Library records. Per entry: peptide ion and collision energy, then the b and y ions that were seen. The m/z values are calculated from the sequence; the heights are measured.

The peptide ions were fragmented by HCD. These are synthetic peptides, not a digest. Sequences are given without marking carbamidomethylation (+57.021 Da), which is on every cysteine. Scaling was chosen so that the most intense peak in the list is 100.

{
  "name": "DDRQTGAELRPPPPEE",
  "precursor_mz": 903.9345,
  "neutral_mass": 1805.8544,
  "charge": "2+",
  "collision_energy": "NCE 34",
  "peaks": [[148.06, 2, "y1+"], [231.06, 2, "b2+"], [374.16, 5, "y3+"], [387.16, 14, "b3+"], [437.19, 2, "b8++"], [471.21, 33, "y4+"], [493.73, 1, "b9++"], [515.22, 3, "b4+"], [568.26, 21, "y5+"], [571.78, 4, "b10++"], [616.27, 3, "b5+"], [620.31, 1, "b11++"], [665.31, 47, "y6+"], [668.83, 1, "b12++"], [673.29, 2, "b6+"], [717.36, 3, "b13++"], [744.33, 3, "b7+"], [765.89, 1, "b14++"], [788.91, 68, "y14++"], [821.42, 6, "y7+"], [830.41, 15, "b15++"], [846.42, 100, "y15++"], [873.37, 18, "b8+"], [934.50, 15, "y8+"], [986.45, 2, "b9+"], [1063.54, 3, "y9+"], [1134.58, 2, "y10+"], [1142.55, 5, "b10+"], [1191.60, 8, "y11+"], [1292.65, 6, "y12+"], [1420.71, 3, "y13+"]]
}

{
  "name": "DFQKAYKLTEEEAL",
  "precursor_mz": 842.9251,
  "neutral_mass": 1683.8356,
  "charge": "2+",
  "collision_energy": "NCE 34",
  "peaks": [[132.10, 63, "y1+"], [203.14, 59, "y2+"], [263.10, 90, "b2+"], [332.18, 6, "y3+"], [391.16, 62, "b3+"], [461.22, 3, "y4+"], [497.77, 3, "b8++"], [519.26, 24, "b4+"], [548.30, 7, "b9++"], [590.29, 100, "b5+"], [612.82, 7, "b10++"], [677.34, 14, "b11++"], [741.86, 18, "b12++"], [753.36, 61, "b6+"], [777.38, 10, "b13++"], [881.45, 12, "b7+"], [932.49, 14, "y8+"], [994.54, 17, "b8+"], [1095.58, 16, "b9+"], [1166.59, 11, "y10+"], [1224.63, 5, "b10+"], [1294.69, 8, "y11+"], [1353.67, 4, "b11+"]]
}

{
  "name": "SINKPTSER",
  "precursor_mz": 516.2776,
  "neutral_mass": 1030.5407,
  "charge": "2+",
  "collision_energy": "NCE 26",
  "peaks": [[175.12, 8, "y1+"], [201.12, 15, "b2+"], [295.15, 1, "y5++"], [315.17, 13, "b3+"], [359.20, 5, "y6++"], [391.19, 1, "y3+"], [416.22, 46, "y7++"], [443.26, 3, "b4+"], [472.76, 4, "y8++"], [492.24, 2, "y4+"], [589.29, 100, "y5+"], [717.39, 15, "y6+"], [831.43, 34, "y7+"], [857.44, 3, "b8+"]]
}

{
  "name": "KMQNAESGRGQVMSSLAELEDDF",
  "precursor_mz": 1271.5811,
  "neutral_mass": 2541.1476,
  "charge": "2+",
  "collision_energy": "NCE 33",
  "peaks": [[166.09, 12, "y1+"], [260.14, 11, "b2+"], [281.11, 14, "y2+"], [388.20, 18, "b3+"], [396.14, 8, "y3+"], [525.18, 12, "y4+"], [573.28, 13, "b5+"], [594.28, 7, "b11++"], [638.27, 11, "y5+"], [643.82, 15, "b12++"], [702.32, 15, "b6+"], [709.34, 15, "b13++"], [752.85, 22, "b14++"], [767.31, 8, "y6+"], [789.36, 7, "b7+"], [796.37, 38, "b15++"], [852.91, 40, "b16++"], [888.43, 79, "b17++"], [952.95, 100, "b18++"], [985.44, 6, "y18++"], [1002.48, 14, "b9+"], [1009.49, 26, "b19++"], [1074.01, 24, "b20++"], [1131.53, 23, "b21++"], [1187.56, 11, "b11+"], [1189.04, 25, "b22++"], [1286.63, 14, "b12+"], [1417.67, 10, "b13+"]]
}

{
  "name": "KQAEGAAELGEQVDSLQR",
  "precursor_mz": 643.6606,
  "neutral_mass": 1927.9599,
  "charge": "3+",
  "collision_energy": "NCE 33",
  "peaks": [[175.12, 19, "y1+"], [257.16, 3, "b2+"], [303.18, 14, "y2+"], [328.20, 3, "b3+"], [328.67, 2, "b7++"], [393.19, 5, "b8++"], [416.26, 9, "y3+"], [423.23, 1, "y7++"], [449.74, 1, "b9++"], [457.24, 6, "b4+"], [478.25, 4, "b10++"], [503.29, 60, "y4+"], [514.26, 4, "b5+"], [542.77, 3, "b11++"], [585.30, 18, "b6+"], [606.80, 1, "b12++"], [618.32, 100, "y5+"], [656.33, 25, "b13++"], [656.34, 25, "b7+"], [717.39, 65, "y6+"], [785.38, 72, "b8+"], [845.45, 40, "y7+"], [898.46, 19, "b9+"], [955.48, 18, "b10+"], [974.49, 12, "y8+"], [1031.51, 40, "y9+"], [1084.53, 12, "b11+"], [1144.60, 5, "y10+"], [1212.59, 5, "b12+"]]
}

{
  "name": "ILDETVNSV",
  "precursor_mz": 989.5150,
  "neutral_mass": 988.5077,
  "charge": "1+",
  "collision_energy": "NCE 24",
  "peaks": [[227.18, 2, "b2+"], [319.16, 14, "y3+"], [342.20, 10, "b3+"], [418.23, 10, "y4+"], [471.24, 17, "b4+"], [519.28, 23, "y5+"], [572.29, 51, "b5+"], [648.32, 9, "y6+"], [671.36, 100, "b6+"], [763.35, 11, "y7+"], [785.40, 60, "b7+"], [872.44, 65, "b8+"], [876.43, 3, "y8+"]]
}